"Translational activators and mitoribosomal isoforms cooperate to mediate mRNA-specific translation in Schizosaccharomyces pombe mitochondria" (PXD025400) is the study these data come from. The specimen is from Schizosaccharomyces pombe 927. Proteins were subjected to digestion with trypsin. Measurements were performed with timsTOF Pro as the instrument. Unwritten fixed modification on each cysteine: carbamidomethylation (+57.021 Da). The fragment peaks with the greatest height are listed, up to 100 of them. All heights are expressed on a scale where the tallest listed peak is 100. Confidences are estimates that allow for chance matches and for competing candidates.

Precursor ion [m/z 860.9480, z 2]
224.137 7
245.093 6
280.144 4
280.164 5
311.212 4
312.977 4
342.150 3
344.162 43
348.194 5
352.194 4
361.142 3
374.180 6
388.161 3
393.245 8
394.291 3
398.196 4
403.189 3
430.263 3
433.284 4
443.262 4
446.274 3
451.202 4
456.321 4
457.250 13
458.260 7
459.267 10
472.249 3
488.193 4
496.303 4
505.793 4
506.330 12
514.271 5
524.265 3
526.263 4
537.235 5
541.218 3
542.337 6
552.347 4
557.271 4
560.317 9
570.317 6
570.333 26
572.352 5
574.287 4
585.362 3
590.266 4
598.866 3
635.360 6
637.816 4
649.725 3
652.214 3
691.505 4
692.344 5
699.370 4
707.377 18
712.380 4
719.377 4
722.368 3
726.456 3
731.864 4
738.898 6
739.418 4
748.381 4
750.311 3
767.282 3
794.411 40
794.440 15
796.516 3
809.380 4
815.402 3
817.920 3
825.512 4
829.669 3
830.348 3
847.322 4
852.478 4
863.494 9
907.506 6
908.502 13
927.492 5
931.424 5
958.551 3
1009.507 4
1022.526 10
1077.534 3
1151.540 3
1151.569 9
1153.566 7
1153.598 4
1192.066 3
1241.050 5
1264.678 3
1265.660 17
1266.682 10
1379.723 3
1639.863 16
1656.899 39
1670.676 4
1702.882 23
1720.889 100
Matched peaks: y4 (459.267), y5 +T (560.317), y6 +F (707.377), y7 +S (794.411), y8 +L (907.506), y9 +D (1022.526), y10 +E (1151.569), y11 +I (1264.678), y13++ +VL (738.898), b2 +M(+15.99)P (245.093), b3 +V (344.162), b4 +L (457.250), b5 +I (570.333), b6 +E (699.370), b8 +DL (927.492), b3-CH4SO (280.164), b5-CH4SO (506.330), a5 (542.337), prec (1720.889), internal LSF (348.194)
Sequences that fit:
#1 M(+15.99)PVLIEDLSFTGNLR (prob. 99%)
Mods: oxidation on M1
Molecular formula: C76H125N19O24S
Calculated mass: 1719.8866 Da
Precursor error: -3.0 ppm
Backbone bonds with an ion: 10 of 14
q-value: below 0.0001
Protein's organism: Schizosaccharomyces pombe